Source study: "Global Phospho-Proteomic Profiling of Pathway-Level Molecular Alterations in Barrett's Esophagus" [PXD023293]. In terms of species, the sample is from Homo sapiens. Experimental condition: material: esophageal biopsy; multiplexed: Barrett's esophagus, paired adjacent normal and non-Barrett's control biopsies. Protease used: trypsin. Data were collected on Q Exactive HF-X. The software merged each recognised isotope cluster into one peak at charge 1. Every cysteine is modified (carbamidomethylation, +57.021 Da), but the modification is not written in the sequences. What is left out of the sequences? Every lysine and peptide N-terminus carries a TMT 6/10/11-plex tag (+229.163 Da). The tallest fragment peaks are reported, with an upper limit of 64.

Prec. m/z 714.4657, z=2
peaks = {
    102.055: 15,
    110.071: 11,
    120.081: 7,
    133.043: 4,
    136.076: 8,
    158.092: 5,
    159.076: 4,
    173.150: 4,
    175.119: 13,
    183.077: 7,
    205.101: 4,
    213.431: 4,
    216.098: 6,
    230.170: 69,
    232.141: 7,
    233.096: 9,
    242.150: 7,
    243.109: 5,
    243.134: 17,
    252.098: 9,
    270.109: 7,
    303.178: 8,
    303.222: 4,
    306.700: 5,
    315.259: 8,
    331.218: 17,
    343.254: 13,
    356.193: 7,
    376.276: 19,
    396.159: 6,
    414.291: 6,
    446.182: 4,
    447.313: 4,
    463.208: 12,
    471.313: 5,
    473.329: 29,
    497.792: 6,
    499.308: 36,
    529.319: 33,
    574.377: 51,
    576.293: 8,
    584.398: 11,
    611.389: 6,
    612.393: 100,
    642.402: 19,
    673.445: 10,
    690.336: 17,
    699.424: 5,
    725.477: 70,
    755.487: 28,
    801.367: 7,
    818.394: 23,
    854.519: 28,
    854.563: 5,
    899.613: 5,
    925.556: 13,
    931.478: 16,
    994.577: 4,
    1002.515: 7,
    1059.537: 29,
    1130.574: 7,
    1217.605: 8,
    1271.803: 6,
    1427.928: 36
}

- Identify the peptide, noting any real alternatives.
  LADLLVPTK (confidence 99%)

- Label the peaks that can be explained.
  376.276 (y1+) | 574.377 (y3+) | 673.445 (y4+) | 899.613 (y6+) | 343.254 (b1+) | 414.291 (b2+) | 529.319 (b3+) | 642.402 (b4+) | 755.487 (b5+) | 854.563 (b6+) | 499.308 (y7-NH3++) | 315.259 (a1+) | 1427.928 (precursor+) | 230.170 (cleaved tag)